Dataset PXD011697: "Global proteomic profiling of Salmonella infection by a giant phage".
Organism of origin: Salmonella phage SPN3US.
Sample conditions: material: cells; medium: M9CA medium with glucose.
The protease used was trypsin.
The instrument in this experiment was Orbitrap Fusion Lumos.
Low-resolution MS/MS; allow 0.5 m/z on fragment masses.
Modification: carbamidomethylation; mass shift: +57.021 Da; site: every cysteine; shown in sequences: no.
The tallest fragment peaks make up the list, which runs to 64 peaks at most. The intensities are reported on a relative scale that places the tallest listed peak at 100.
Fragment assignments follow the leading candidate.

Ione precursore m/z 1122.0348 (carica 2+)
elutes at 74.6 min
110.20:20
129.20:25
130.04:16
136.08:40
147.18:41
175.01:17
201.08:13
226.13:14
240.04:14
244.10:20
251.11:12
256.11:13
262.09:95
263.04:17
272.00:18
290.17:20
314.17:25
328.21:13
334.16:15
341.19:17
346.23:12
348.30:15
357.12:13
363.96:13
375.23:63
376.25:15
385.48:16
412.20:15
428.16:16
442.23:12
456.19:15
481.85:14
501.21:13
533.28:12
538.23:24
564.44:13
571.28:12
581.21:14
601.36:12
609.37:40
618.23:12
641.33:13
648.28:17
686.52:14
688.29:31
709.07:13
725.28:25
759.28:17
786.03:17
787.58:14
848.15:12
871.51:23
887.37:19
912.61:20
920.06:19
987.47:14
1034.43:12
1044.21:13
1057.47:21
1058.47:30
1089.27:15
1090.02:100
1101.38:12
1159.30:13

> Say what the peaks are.
y1 +K (147.18); y3 +ID (375.23); y4 +Y (538.23); y5 +A (609.37); y7 +FD (871.51); y9 +AD (1057.47); y15^2 (848.15); y17^2 +SG (920.06); b3 +AAM(+15.99) (290.17); b7 (648.28); y1-18 (129.20); y2-18 (244.10); a3 or y2 (262.09); immonium Y (136.08); y3 isotope (376.25)

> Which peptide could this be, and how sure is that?
AAM(+15.99)DSGVATRPIADFDAYIDK, 0.99